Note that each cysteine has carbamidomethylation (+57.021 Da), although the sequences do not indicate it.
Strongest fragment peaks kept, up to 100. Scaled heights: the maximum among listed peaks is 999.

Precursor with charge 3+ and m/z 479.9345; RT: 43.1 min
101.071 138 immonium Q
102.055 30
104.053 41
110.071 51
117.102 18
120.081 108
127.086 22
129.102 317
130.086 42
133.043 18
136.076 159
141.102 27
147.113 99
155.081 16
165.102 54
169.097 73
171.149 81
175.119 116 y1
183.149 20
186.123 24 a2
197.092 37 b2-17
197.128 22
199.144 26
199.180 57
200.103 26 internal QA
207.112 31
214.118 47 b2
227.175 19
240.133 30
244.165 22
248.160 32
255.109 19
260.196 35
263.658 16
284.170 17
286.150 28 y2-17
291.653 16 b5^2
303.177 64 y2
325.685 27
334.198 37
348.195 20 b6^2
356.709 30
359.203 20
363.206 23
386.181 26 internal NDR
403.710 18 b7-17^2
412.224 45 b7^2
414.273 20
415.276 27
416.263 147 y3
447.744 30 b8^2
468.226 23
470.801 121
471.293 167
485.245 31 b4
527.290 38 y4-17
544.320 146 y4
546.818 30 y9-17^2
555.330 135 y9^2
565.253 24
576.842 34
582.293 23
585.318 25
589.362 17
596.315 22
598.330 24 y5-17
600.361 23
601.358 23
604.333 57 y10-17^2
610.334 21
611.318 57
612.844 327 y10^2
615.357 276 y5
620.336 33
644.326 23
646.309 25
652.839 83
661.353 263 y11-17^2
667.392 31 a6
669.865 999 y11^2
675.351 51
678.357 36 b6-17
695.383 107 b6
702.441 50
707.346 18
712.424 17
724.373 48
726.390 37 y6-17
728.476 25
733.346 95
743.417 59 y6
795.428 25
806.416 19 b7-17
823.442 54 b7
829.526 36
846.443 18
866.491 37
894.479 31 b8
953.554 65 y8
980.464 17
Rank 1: VNDRPLQAQLQR (99%)
Chemical formula: C60H104N22O19 | Monoisotopic mass: 1436.7848 Da | Error: -2.2 ppm | Share of listed intensity explained: 55%

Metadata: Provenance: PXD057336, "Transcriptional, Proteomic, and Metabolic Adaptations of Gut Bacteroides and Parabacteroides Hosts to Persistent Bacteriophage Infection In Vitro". Proteins were cut into peptides with trypsin. Fragmentation by HCD; spectra measured on Orbitrap Exploris 480.